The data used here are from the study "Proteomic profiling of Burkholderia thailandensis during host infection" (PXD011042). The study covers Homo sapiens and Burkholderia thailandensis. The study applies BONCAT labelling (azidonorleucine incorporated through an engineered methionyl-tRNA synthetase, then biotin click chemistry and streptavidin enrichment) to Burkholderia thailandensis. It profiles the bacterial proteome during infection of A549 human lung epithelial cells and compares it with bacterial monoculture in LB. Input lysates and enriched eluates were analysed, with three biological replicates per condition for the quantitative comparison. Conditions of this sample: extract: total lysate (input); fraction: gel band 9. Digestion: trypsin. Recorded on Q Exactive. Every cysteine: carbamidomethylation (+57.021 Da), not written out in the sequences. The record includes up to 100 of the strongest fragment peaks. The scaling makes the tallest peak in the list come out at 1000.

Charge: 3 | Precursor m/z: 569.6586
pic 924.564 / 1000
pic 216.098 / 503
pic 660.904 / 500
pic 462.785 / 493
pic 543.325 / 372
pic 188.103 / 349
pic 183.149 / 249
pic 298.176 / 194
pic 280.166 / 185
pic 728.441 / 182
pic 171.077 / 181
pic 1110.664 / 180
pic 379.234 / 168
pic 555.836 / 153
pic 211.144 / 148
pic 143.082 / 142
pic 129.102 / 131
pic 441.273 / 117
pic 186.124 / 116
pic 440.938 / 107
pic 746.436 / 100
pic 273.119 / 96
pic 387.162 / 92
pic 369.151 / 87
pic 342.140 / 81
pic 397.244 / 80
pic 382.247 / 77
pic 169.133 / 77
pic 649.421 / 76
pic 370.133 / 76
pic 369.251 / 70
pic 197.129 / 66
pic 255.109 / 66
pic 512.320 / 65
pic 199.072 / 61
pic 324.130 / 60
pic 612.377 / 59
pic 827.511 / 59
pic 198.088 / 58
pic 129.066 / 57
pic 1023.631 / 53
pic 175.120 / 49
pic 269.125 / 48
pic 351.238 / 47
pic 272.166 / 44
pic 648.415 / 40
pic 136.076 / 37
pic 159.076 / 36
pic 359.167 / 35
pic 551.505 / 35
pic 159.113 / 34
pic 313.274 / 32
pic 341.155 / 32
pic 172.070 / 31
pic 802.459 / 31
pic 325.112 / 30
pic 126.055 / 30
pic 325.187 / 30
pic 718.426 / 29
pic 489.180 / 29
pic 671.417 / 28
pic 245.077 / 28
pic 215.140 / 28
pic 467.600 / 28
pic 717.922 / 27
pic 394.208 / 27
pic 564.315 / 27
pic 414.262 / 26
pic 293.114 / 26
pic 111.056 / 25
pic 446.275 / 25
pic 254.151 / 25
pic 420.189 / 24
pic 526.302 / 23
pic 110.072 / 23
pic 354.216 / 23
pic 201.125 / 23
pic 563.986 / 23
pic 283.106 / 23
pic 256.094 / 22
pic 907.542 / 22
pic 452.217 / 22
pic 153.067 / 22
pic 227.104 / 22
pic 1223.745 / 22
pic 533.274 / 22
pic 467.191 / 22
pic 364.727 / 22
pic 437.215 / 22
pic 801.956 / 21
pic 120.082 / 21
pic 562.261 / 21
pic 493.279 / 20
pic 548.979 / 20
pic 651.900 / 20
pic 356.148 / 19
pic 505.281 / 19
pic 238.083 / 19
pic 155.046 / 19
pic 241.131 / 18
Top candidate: NTGNPISVPVGKPTLGR, almost certain
Molecular formula: C74H127N23O23
Monoisotopic mass: 1705.9475 Da
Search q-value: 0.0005
Organism: Burkholderia thailandensis
Annotated peaks: y1 +R at 175.120 | y4 +TLG at 446.275 | y5 +P at 543.325 | y5 2+ at 272.166 | y6 +K at 671.417 | y7 +G at 728.441 | y7 2+ at 364.727 | y8 +V at 827.511 | y8 2+ at 414.262 | y9 +P at 924.564 | y9 2+ at 462.785 | y10 +V at 1023.631 | y10 2+ at 512.320 | y11 +S at 1110.664 | y11 2+ at 555.836 | y12 +I at 1223.745 | y12 2+ at 612.377 | y13 2+ +P at 660.904 | y14 2+ +N at 717.922 | y15 2+ +G at 746.436 | b2 +NT at 216.098 | b3 +G at 273.119 | b4 +N at 387.162 | y5-NH3 at 526.302 | y9-NH3 at 907.542 | y13-H2O 2+ at 651.900 | b2-H2O at 198.088 | b2-NH3 at 199.072 | b3-H2O at 255.109 | b3-NH3 at 256.094 | b4-H2O at 369.151 | b4-NH3 at 370.133 | b5-NH3 at 467.191 | a2 at 188.103 | a4 at 359.167 | precursor-NH3 3+ at 563.986 | internal TG at 159.076 | internal VP-CO at 169.133 | internal GN at 172.070 | internal PI-CO at 183.149 | internal GK at 186.124 | internal VP at 197.129 | internal IS at 201.125 | internal PI at 211.144 | internal TL at 215.140 | internal PVG at 254.151 | internal GNP at 269.125 | internal PIS-H2O at 280.166 | internal PIS at 298.176 | internal NPI at 325.187 | internal PVGK at 382.247 | internal PISV at 397.244 | precursor-NH3 3+ iso1 at 564.315 | y14 2+ iso1 at 718.426